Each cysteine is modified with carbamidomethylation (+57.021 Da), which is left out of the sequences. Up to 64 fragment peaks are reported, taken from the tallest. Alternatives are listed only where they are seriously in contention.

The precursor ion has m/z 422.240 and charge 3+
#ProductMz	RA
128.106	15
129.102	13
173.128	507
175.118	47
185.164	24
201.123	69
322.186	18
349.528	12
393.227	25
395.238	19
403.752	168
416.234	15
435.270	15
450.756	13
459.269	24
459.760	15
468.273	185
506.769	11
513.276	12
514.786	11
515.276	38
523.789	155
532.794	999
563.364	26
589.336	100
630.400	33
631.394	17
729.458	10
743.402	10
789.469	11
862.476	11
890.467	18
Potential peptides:
1) SLEESRKIFR (prob. 90%)
Mods: none | Elemental formula: C55H93N17O17 | Share of listed intensity explained: 91% | Species: Homo sapiens | Neutral mass: 1263.698 Da
Ion assignments: a2+ at 173.128, y1+ at 175.118, b2+ at 201.123, y2+ at 322.186, y9+++ at 393.227, y6-NH3++ at 395.238, y6++ at 403.752, prec-H2O+++ at 416.234, y3+ at 435.270, y7-H2O++ at 459.269, y7-NH3++ at 459.760, y7++ at 468.273, y8-H2O++ at 523.789, y8++ at 532.794, y4+ at 563.364, y9++ at 589.336, y6-NH3+ at 789.469

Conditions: The analysed material came from Homo sapiens. Protease for the digest: trypsin. The peptide ions were fragmented by HCD.